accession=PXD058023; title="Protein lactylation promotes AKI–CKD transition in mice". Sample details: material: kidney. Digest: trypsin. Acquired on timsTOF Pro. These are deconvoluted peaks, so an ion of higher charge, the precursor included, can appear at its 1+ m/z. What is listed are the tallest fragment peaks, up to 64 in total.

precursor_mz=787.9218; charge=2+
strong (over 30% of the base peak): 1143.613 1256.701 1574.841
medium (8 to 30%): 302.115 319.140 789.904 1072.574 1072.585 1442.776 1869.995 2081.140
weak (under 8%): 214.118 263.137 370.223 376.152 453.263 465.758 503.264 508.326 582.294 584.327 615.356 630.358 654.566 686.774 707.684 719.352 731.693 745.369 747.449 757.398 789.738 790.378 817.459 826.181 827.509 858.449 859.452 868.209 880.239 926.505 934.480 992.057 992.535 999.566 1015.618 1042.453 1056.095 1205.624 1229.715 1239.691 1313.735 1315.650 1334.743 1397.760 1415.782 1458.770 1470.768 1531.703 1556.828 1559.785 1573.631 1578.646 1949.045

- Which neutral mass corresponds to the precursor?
  1573.829 Da. Working: subtract the proton mass 1.00728 from the m/z, then multiply by 2.

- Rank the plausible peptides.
  NVRPDYLK(hib)AIWN
Conf.: 0.90
Other contenders: none close

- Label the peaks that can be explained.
  214.118 b(2), 302.115 y(2)-NH3, 319.140 y(2), 370.223 b(3), 376.152 internal-PDY, 503.264 y(4), 582.294 b(5), 745.369 b(6), 858.449 b(7), 1072.574 b(8), 1143.613 b(9), 1205.624 y(9), 1239.691 b(10)-NH3, 1256.701 b(10), 1442.776 b(11), 1574.841 prec

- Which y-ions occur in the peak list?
  y2, y4 and y9.

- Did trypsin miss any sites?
  No missed sites.